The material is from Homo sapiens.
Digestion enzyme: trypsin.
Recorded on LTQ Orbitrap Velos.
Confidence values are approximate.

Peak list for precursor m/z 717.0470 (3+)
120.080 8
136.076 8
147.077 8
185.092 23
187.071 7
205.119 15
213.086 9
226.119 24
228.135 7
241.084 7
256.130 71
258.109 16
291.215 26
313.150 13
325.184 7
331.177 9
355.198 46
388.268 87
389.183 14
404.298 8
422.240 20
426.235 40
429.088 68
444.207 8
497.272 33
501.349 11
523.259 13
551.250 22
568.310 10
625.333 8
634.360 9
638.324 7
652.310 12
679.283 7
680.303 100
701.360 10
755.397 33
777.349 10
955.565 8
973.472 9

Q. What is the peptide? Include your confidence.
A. (+42.01)-AAAVAAAGAGEPQSPDELLPK(+144.10)
How sure: 99%

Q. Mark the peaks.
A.
  388.268 y2
  256.130 b3
  355.198 b4
  426.235 b5
  497.272 b6
  291.215 y1
  226.119 int PQ
  185.092 b2
  258.109 int AGE
  313.150 int PQS
  501.349 y3
  568.310 b7
  213.086 int PD
  634.360 y10++
  625.333 b8
  955.565 y7
  228.135 a3
  187.071 int GE

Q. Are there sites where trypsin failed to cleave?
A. No.

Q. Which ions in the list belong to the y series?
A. y1, y2, y3, y7 and y10.

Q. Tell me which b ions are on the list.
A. b2, b3, b4, b5, b6, b7 and b8.